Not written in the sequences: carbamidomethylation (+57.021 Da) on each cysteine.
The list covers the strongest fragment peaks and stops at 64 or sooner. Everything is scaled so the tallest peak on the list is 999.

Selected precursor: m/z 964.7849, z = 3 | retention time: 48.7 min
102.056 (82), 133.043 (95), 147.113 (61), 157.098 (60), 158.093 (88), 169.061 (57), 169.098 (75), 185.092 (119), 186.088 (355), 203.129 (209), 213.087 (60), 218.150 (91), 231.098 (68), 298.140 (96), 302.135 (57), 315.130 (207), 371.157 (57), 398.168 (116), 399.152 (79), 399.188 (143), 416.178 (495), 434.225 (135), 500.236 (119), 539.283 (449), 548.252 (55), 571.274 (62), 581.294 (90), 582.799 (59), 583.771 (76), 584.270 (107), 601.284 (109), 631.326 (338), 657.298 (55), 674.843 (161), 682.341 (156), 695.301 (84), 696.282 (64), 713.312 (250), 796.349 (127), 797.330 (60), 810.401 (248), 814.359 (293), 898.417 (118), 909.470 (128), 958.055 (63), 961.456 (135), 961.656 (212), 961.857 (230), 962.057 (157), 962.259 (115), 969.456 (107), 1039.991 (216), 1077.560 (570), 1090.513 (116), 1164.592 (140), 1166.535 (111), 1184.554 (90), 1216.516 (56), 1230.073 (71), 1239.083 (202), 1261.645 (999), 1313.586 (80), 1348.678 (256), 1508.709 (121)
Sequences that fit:
1. NAETPAETPTTAEACSPSPAVQTFSEAK [99%]
PTMs: only the fixed ones | Formula: C121H190N32O48S | Share of listed intensity explained: 83% | Bond coverage: 20 of 27 | Neutral mass: 2891.333 Da | Order not fixed by the main ion series: N1-A2, P5-A6, P9-A12, P19-A20, S25-E26
Peak labels: {"immonium E": 102.056, "immonium C(cam)": 133.043, "y1": 147.113, "SP-CO internal": 157.098, "a2": 158.093, "b2-NH3": 169.061, "PA internal": 169.098, "SP internal": 185.092, "b2": 186.088, "ET-H2O internal": 213.087, "y2": 218.150, "ET internal": 231.098, "PAE internal": 298.140, "AET internal": 302.135, "b3": 315.130, "b4-H2O": 398.168, "b4-NH3": 399.152, "AETP internal": 399.188, "b4": 416.178, "y4": 434.225, "PTTAE internal": 500.236, "y10++": 539.283, "PTTAEA internal": 571.274, "y5": 581.294, "y11++": 582.799, "b6": 584.270, "y12++": 631.326, "y13++": 674.843, "y6": 682.341, "b7-H2O": 695.301, "b7-NH3": 696.282, "b7": 713.312, "b8-H2O": 796.349, "b8-NH3": 797.330, "y7": 810.401, "b8": 814.359, "y8": 909.470, "y20++": 1039.991, "y10": 1077.560, "y21++": 1090.513, "y11": 1164.592, "b12-H2O": 1166.535, "b12": 1184.554, "y24-H2O++": 1230.073, "y24++": 1239.083, "y12": 1261.645, "b13": 1313.586, "y13": 1348.678, "y14": 1508.709}

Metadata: Sample source (organism): Homo sapiens. Peptides were generated by digestion with trypsin. How were the ions fragmented? By HCD.